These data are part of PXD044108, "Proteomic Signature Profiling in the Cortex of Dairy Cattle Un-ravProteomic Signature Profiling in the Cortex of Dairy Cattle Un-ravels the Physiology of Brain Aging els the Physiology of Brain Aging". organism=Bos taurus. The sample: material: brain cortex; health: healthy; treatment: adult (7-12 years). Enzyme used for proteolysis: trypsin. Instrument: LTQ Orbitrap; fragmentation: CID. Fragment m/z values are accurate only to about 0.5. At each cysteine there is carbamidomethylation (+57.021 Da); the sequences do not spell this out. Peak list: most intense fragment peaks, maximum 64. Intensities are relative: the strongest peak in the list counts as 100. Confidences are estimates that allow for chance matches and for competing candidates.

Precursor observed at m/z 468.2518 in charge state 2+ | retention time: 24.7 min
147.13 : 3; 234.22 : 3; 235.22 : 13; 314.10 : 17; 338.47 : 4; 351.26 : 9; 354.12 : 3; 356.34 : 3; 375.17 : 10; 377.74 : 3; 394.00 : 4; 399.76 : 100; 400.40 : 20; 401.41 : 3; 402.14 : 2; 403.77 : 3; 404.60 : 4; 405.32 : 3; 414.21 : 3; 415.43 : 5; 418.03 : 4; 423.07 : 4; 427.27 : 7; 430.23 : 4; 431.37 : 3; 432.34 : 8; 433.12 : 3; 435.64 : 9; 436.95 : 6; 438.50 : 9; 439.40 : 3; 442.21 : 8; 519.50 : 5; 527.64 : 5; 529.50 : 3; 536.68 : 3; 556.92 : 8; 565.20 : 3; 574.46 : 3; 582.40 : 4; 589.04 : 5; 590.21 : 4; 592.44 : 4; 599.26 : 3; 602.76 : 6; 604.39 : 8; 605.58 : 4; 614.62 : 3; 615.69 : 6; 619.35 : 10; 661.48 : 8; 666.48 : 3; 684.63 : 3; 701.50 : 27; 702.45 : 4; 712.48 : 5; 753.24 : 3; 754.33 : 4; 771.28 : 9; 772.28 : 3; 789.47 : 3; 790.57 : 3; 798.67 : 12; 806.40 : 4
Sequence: HPPVSPSSK
Match confidence: 99%
Could also be: none in contention
Modified residues: none; Elemental formula: C41H66N12O13; Intensity explained: 40%; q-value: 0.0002; From protein: Ankyrin 2 (ANK2, A0AAA9T728); Location: 1889-1897; Protein's organism: Bos taurus
Fragment matches: 147.13: y1 | 234.22: y2 | 235.22: b2 | 351.26: y7^2 | 399.76: y8^2 | 431.37: b4 | 604.39: y6 | 605.58: y6 isotope | 701.50: y7 | 789.47: b8 | 798.67: y8